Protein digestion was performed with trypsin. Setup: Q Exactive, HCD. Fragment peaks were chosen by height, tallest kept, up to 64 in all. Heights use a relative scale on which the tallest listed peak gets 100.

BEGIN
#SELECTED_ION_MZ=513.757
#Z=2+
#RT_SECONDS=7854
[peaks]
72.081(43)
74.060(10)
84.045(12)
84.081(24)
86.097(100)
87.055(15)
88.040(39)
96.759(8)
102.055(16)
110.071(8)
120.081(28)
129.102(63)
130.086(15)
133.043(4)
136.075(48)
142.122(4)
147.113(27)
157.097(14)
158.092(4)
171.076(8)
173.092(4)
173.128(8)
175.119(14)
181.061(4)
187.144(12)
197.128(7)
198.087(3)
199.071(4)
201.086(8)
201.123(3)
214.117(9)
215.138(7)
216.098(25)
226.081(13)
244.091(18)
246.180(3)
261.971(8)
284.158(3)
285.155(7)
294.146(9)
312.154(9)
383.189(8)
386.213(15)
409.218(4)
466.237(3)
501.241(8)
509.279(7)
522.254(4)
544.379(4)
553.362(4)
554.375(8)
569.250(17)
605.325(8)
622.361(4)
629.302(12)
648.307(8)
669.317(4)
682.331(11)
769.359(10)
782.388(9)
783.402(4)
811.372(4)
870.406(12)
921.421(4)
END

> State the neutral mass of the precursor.
Mass (neutral) 1025.499 Da, computed as (m/z − 1.00728) × 2.

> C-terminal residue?
The residue is arginine (R).

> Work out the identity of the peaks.
y1 175.119, y3 409.218, y4 569.250, y5 682.331, y6 769.359, y7 870.406, b2 157.097, y1-17 158.092, a2 129.102, V immonium 72.081, T immonium 74.060, L/I immonium 86.097, F immonium 120.081, C(cam) immonium 133.043

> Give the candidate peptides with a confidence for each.
GVTSLC[+57.0215]FSR
Match confidence: very strong
Close rivals: none

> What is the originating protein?
WD40 repeat-containing protein SMU1 (TRIADDRAFT_52324, B3RHZ1, Trichoplax adhaerens), residues 309 to 317.

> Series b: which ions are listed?
b2.